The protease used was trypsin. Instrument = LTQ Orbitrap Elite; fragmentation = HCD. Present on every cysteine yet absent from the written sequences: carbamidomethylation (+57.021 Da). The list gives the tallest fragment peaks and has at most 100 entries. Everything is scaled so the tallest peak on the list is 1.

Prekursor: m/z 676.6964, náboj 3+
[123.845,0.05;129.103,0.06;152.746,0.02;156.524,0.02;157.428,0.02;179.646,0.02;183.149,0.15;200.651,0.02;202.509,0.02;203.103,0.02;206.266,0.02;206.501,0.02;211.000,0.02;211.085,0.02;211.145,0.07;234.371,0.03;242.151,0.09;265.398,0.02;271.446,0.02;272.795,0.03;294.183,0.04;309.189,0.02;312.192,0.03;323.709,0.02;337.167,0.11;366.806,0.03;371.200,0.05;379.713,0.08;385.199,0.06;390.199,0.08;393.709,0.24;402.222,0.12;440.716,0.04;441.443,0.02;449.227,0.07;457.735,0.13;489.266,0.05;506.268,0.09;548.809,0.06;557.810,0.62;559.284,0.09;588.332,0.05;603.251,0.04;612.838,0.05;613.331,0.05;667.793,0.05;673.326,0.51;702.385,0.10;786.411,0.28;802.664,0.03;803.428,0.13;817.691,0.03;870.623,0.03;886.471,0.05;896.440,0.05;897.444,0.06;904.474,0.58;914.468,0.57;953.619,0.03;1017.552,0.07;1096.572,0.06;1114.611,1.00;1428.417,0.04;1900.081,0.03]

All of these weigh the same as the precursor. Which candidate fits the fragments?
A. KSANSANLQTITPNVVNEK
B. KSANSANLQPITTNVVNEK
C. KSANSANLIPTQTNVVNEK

KSANSANLQPITTNVVNEK (B). Ion matches (b and y): 13 for A, 18 for B and 12 for C.

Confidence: 99%
Marked peaks: 129.103 y(1)-H2O | 183.149 internal-PI-CO | 203.103 internal-TT | 211.145 internal-PI | 242.151 internal-LQ | 294.183 internal-PIT-H2O | 312.192 internal-PIT | 337.167 b(7)²⁺ | 385.199 b(8)-NH3²⁺ | 390.199 y(3) | 393.709 b(8)²⁺ | 449.227 b(9)-NH3²⁺ | 457.735 b(9)²⁺ | 489.266 y(4) | 506.268 b(10)²⁺ | 548.809 y(10)-H2O²⁺ | 557.810 y(10)²⁺ | 559.284 b(6) | 588.332 y(5) | 612.838 y(11)-H2O²⁺ | 613.331 b(12)²⁺ | 673.326 b(7) | 702.385 y(6) | 786.411 b(8) | 803.428 y(7) | 886.471 y(8)-H2O | 897.444 b(9)-NH3 | 904.474 y(8) | 914.468 b(9) | 1017.552 y(9) | 1114.611 y(10)